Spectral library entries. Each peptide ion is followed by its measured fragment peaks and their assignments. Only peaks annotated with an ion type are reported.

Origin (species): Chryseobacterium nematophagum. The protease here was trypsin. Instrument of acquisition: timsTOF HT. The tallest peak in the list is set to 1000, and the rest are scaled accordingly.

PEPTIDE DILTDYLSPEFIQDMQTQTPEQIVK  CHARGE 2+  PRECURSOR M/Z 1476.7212
359.268|22 [y3]
558.278|33 [b5]
693.347|77 [a6]
713.422|116 [y6]
721.340|87 [b6]
806.434|71 [a7]
814.474|48 [y7]
816.414|20 [b7-H2O]
834.421|121 [b7]
903.447|26 [y15++]
921.454|182 [b8]
1043.584|31 [y9]
1255.596|18 [y21++]
1294.617|21 [b11]
1407.690|16 [b12]
2119.038|38 [y18]
2952.448|1000 [precursor]
P(correct): 99%